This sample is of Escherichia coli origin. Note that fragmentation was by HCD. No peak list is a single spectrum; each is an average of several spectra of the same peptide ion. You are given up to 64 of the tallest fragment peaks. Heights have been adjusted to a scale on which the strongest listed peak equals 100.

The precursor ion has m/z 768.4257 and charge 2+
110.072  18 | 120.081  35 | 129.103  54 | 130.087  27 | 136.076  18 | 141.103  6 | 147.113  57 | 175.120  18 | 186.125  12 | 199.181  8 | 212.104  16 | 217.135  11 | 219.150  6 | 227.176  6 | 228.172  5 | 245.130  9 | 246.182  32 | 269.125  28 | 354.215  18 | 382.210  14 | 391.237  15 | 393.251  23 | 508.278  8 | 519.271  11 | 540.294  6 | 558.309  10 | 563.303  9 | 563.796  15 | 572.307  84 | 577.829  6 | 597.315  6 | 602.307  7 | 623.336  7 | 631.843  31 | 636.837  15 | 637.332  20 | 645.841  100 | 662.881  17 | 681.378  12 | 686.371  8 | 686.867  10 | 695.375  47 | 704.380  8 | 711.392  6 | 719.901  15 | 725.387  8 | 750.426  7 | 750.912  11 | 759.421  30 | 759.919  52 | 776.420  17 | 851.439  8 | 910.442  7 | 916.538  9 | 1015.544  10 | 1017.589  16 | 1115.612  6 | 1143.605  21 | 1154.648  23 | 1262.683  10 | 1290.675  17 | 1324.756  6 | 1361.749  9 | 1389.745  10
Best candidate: PNGLHTRPAAQFVK
Assignment confidence: very high, 99%
Modified residues: none
Elemental formula: C69H110N22O18
Intensity explained: 80%
From protein: Phosphocarrier protein HPr (ptsH, P0AA04)
Protein positions: 11-24
Ion assignments:
  110.072 H immonium
  120.081 F immonium
  129.103 y1-H2O
  130.087 y1-NH3
  147.113 y1
  212.104 b2
  228.172 y2-H2O
  246.182 y2
  269.125 b3
  354.215 a4
  382.210 b4
  393.251 y3
  508.278 b10^2+
  519.271 b5
  563.303 b11-H2O^2+
  563.796 b11-NH3^2+
  572.307 b11^2+
  577.829 y10^2+
  602.307 b6-H2O
  636.837 b12-H2O^2+
  637.332 b12-NH3^2+
  645.841 b12^2+
  662.881 y12^2+
  686.371 b13-H2O^2+
  686.867 b13-NH3^2+
  695.375 b13^2+
  711.392 y13-NH3^2+
  719.901 y13^2+
  759.421 precursor-H2O^2+
  759.919 precursor-NH3^2+
  776.420 b7
  916.538 y8
  1015.544 b10
  1017.589 y9
  1115.612 a11
  1143.605 b11
  1154.648 y10
  1262.683 a12
  1290.675 b12
  1324.756 y12
  1361.749 a13
  1389.745 b13